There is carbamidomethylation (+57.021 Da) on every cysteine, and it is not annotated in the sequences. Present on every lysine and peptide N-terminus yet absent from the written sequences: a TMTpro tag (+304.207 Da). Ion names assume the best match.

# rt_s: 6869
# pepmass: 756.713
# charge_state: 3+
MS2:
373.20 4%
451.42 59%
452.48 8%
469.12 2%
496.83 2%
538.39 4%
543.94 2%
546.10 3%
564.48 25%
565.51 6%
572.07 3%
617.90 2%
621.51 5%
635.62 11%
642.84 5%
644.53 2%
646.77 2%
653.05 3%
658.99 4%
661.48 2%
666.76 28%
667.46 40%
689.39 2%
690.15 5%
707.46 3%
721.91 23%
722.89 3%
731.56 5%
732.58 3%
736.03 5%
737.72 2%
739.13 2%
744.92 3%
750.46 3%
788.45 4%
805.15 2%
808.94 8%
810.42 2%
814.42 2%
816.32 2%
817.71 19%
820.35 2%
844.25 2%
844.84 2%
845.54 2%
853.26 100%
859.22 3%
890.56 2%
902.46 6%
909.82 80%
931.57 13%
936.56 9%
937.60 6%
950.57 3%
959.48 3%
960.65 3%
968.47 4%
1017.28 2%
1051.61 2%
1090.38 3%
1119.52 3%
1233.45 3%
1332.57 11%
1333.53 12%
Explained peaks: 451.42 is y1; 452.48 is y1 13C; 564.48 is y2; 565.51 is y2 13C; 635.62 is y3; 666.76 is b8++; 750.46 is y4; 817.71 is b10++; 845.54 is b4; 853.26 is b11++; 909.82 is b12++; 931.57 is a5; 936.56 is y5; 937.60 is y5 13C; 959.48 is b5; 1119.52 is b6; 1233.45 is b7; 1332.57 is b8
Peptide call: YDDFNCNVWDALK, 99%
Modified residues: only the fixed ones
Explained intensity: 65%
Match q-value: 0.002
Protein's organism: Mus musculus
Observed mass: 2267.117 Da
Peptide ends: one end was not made by the enzyme

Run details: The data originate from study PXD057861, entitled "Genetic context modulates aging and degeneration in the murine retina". The sample was obtained from Mus musculus. The sample: material: retina; mixed conditions: nine mouse strains at 4, 12 and 18 months, both sexes, plus pooled carrier channel. Digestion of the proteins employed trypsin. Precursors were fragmented using CID; instrument: Orbitrap Eclipse. The fragment scans are low resolution (about ±0.5 m/z).